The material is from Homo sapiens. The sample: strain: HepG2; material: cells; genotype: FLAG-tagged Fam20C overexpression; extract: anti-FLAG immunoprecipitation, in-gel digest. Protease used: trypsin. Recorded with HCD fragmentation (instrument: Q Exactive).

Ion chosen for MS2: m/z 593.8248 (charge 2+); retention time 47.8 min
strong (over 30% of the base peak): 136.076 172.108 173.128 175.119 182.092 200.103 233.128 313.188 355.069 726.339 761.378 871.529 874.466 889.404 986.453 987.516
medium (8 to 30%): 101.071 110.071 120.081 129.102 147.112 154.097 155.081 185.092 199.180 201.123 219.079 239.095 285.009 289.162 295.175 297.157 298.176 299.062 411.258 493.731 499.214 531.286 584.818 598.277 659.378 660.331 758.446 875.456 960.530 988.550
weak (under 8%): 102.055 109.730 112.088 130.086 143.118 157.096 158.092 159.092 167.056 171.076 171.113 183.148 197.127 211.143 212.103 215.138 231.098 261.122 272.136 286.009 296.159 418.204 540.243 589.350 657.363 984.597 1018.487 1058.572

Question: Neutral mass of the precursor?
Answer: Evaluating 2 × (m/z − 1.00728) gives 1185.635 Da.

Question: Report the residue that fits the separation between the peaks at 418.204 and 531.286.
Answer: Delta = 113.082; match: leucine or isoleucine (L/I) (residue mass 113.084).

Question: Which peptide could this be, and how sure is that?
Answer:
1. QALLTELENR (99%)

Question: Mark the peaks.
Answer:
* 101.071 = a1
* 102.055 = imm(E)
* 112.088 = imm(R-NH3)
* 158.092 = y1-NH3
* 172.108 = a2
* 175.119 = y1
* 182.092 = b2-H2O
* 200.103 = b2
* 272.136 = y2-NH3
* 289.162 = y2
* 295.175 = b3-H2O
* 296.159 = b3-NH3
* 313.188 = b3
* 418.204 = y3
* 531.286 = y4
* 584.818 = prec-H2O++
* 660.331 = y5
* 761.378 = y6
* 874.466 = y7

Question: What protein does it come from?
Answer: Protein salvador homolog 1 (SAV1, Q9H4B6), residues 359 to 368.

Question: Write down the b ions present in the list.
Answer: b2 and b3.

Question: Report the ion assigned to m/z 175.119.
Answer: m/z 175.119, ion y1, the last residue (R), charge 1+.

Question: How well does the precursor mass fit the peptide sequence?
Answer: Calculation gives m/z 593.8250, hence an error of -0.3 ppm.